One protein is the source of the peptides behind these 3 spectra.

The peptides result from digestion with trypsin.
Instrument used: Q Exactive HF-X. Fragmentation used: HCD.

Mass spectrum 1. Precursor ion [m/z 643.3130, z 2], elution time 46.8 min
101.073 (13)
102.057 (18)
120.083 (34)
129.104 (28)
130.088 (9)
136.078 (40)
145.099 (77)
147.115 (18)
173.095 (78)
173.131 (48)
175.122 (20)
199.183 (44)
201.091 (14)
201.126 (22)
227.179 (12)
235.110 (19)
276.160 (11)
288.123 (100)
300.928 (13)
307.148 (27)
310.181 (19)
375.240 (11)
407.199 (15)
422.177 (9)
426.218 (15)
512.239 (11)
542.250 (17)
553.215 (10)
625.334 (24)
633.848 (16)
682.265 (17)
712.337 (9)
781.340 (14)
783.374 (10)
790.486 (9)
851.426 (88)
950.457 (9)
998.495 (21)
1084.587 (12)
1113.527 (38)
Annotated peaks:
- 147.115: y1
- 310.181: y2
- 512.239: y4
- 625.334: y5
- 851.426: y7
- 426.218: y7(2+)
- 998.495: y8
- 1113.527: y9
- 173.095: b2
- 288.123: b3
- 129.104: y1-18
- 130.088: y1-17
- 407.199: y3-18
- 145.099: a2
- 173.131: int(LS-28)
- 201.126: int(LS)
- 542.250: int(PELSD)
- 102.057: imm. E
- 120.083: imm. F
- 136.078: imm. Y
Suggested sequence: TADFPELSDYK
Probability: 0.99

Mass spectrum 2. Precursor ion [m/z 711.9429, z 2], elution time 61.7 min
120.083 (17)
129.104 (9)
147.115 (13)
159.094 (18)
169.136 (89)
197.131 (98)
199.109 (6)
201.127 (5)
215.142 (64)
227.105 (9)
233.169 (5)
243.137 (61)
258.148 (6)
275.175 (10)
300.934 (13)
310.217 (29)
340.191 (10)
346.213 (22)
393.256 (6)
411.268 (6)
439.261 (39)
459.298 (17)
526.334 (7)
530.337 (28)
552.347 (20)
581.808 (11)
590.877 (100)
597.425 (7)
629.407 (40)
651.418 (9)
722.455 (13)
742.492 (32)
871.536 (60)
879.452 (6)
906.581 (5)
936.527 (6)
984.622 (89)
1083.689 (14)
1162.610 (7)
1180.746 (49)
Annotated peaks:
- 147.115: y1
- 275.175: y2
- 346.213: y3
- 459.298: y4
- 530.337: y5
- 629.407: y6
- 742.492: y7
- 871.536: y8
- 984.622: y9
- 1083.689: y10
- 1180.746: y11
- 590.877: y11(2+)
- 243.137: b2
- 340.191: b3
- 439.261: b4
- 552.347: b5
- 129.104: y1-18
- 258.148: y2-17
- 215.142: a2
- 411.268: a4
- 169.136: int(PV-28)
- 197.131: int(PV)
- 199.109: int(EP-28)
- 227.105: int(EP)
- 310.217: int(PVI)
- 651.418: int(PVIEIV)
Suggested sequence: IEPVIEIVALAQK
Probability: 0.99

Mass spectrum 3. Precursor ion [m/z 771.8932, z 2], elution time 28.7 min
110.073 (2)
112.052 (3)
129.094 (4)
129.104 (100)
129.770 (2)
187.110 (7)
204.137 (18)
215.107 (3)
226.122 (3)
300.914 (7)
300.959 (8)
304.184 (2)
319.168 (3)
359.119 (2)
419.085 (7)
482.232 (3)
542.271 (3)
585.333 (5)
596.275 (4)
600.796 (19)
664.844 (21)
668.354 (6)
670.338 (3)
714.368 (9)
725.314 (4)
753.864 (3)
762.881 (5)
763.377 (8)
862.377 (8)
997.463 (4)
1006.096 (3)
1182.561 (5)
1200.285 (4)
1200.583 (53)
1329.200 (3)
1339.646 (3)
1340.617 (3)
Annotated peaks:
- 204.137: y2
- 319.168: y3
- 482.232: y4
- 596.275: y5
- 725.314: y6
- 862.377: y7
- 1200.583: y10
- 600.796: y10(2+)
- 664.844: y11(2+)
- 714.368: y12(2+)
- 215.107: b2
- 1339.646: b11
- 129.104: y1-18
- 1182.561: y10-18
- 187.110: a2
- 762.881: prec-18(2+)
- 763.377: prec-17(2+)
- 226.122: int(PQ)
- 110.073: imm. H
Suggested sequence: DVKPQIHENYDGK
Probability: 0.99

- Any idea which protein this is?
  Peptidase T (pepT, A0A1D2LGF3, Brochothrix thermosphacta).

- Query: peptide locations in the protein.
  DVKPQIHENYDGK (88-100), TADFPELSDYK (114-124), IEPVIEIVALAQK (326-338).

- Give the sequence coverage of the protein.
  They cover 37 of 406 residues (9%).